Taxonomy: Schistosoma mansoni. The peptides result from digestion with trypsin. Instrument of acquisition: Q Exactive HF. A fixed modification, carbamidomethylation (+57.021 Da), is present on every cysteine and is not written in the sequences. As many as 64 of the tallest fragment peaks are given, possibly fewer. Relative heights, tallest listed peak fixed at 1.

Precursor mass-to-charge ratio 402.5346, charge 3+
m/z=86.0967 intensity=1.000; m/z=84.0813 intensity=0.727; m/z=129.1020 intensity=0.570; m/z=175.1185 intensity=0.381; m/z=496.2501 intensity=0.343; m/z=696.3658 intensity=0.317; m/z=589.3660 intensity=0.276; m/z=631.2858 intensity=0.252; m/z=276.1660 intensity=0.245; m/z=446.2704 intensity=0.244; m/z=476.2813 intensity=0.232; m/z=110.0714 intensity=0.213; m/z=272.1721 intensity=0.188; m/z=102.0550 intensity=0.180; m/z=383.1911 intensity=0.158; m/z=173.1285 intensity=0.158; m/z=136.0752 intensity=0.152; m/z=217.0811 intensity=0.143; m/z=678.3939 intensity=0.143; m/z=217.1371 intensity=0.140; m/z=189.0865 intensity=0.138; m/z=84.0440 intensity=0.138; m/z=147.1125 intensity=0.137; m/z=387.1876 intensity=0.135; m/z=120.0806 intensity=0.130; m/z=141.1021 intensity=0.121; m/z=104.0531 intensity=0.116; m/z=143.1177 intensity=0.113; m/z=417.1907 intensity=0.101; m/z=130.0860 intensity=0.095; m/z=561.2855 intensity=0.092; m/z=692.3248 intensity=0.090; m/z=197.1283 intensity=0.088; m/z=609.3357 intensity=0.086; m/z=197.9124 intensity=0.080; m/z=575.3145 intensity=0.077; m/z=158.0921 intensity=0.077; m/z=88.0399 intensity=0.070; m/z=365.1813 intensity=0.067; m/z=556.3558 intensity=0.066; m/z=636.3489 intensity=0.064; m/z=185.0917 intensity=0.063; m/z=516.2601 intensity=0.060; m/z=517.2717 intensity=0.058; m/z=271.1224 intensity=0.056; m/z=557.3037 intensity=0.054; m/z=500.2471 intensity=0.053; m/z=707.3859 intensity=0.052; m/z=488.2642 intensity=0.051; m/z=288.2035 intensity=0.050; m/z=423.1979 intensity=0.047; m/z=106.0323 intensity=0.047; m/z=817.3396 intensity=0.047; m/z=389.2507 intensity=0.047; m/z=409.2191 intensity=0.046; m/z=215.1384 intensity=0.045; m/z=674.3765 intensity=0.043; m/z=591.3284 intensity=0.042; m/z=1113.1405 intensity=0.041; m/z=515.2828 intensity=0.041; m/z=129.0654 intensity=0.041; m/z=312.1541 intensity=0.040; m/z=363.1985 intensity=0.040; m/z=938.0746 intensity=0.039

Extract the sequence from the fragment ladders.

For precursor m/z 402.5346 and charge 3+: neutral mass 1204.582 Da.

The y ladder begins at 19.018 (water plus a proton) and is read from the C-terminus:
y1 175.1185: +156.1007 = R
y2 276.1660: +101.0475 = T
y3 389.2507: +113.0847 = L/I
y4 446.2704: +57.0197 = G
y5 575.3145: +129.0441 = E
From the end of the y ladder to the whole peptide (MH+): 630.27 = residues left unassigned

b ladder (N-terminus first), start = proton (1.007):
b 417.1907: +416.1834 = residues left unassigned
b 516.2601: +99.0694 = V
b 631.2858: +115.0257 = D

So far the sequence reads (416.1834 Da)VDEGLTR, with masses in place of the unread parts. Mass does not tell L from I, so L stands for either.

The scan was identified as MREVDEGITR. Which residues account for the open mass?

MRE weighs 416.184, for the gap of 416.1834.
Peptide mass: 1204.587 Da (calculated).

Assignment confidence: 99%
Fragment matches: imm E-H2O 84.04; imm L/I 86.10; imm D 88.04; imm E 102.06; imm M 104.05; y1-NH3 158.09; y1 175.12; b2-NH3 271.12; y2 276.17; y3 389.25; b3 417.19; y4 446.27; a4 488.26; internal REVD 500.25; b4 516.26; y5-H2O 557.30; y5 575.31; b5 631.29
Looks chimeric with: KEGGHSLSSFR, charge 3, m/z 402.21; its peaks: y3 409.22; y4 496.25; y5 609.34; y6 696.37